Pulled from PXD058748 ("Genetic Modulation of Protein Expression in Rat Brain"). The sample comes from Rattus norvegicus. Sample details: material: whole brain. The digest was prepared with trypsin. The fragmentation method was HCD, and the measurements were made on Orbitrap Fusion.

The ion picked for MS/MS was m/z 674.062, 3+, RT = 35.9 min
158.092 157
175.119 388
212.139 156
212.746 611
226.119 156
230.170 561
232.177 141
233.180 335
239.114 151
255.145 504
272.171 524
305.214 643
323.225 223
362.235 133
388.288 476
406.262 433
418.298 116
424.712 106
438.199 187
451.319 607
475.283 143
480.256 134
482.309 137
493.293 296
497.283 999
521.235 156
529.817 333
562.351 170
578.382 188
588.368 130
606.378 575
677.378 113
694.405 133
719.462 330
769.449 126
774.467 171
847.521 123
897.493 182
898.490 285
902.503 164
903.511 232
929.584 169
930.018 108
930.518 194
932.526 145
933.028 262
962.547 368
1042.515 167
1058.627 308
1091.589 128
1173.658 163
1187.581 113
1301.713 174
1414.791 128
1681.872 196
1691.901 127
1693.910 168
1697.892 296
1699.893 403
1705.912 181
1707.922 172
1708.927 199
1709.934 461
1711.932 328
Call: [+304.2071]-TSLLQDEK[+304.2071]PQPR, probability 0.99
Mods: a TMTpro tag on the N-terminus and a TMTpro tag on K8
Molecular formula: C76[13C]14H152N20[15N]4O27
Backbone bonds with an ion: 10 of 11
Protein match: Protein YIPF2 (Yipf2, Q5XIT3)
Protein positions: 61-72
Observed mass: 2019.164 Da
Order not shown by the fragments: P9-Q10
Assigned peaks:
158.092 157 y1-NH3
175.119 388 y1
212.139 156 ?
212.746 611 ?
226.119 156 int(PQ)
230.170 561 ?
232.177 141 ?
233.180 335 ?
239.114 151 ?
255.145 504 y2-NH3
272.171 524 y2
305.214 643 whole tag
323.225 223 ?
362.235 133 ?
388.288 476 ?
406.262 433 b1
418.298 116 ?
424.712 106 ?
438.199 187 ?
451.319 607 ?
475.283 143 b2-H2O
480.256 134 y4-NH3
482.309 137 ?
493.293 296 b2
497.283 999 y4
521.235 156 ?
529.817 333 y6^2
562.351 170 int(EK[+304.2071])
578.382 188 a3
588.368 130 b3-H2O
606.378 575 b3
677.378 113 int(DEK[+304.2071])
694.405 133 ?
719.462 330 b4
769.449 126 ?
774.467 171 ?
847.521 123 b5
897.493 182 ?
898.490 285 ?
902.503 164 ?
903.511 232 ?
929.584 169 y5
930.018 108 ?
930.518 194 ?
932.526 145 ?
933.028 262 ?
962.547 368 b6
1042.515 167 ?
1058.627 308 y6
1091.589 128 b7
1173.658 163 y7
1187.581 113 ?
1301.713 174 y8
1414.791 128 y9
1681.872 196 ?
1691.901 127 ?
1693.910 168 ?
1697.892 296 ?
1699.893 403 ?
1705.912 181 ?
1707.922 172 ?
1708.927 199 ?
1709.934 461 ?
1711.932 328 ?